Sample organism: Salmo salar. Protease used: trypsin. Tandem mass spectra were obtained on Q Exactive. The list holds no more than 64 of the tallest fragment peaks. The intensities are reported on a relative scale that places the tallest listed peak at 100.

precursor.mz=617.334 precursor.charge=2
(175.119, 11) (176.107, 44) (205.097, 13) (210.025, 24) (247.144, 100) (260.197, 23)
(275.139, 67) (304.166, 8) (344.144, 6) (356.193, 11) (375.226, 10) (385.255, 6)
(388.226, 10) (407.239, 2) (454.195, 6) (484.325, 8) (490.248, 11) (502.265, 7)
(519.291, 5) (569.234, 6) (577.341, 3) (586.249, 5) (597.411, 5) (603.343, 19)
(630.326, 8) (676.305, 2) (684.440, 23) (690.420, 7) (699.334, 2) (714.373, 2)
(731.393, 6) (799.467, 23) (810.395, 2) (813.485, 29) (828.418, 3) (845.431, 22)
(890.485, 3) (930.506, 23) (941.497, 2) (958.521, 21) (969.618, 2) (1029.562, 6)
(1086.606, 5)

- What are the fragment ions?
  175.119 [y1 +R]; 385.255 [y3 +LP]; 484.325 [y4 +V]; 597.411 [y5 +L]; 684.440 [y6 +S]; 799.467 [y7 +D]; 930.506 [y8 +M]; 1086.606 [y10 +GV]; 205.097 [b2 +FG]; 304.166 [b3 +V]

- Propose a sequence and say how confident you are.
  FGVMDSLVLPR (99%)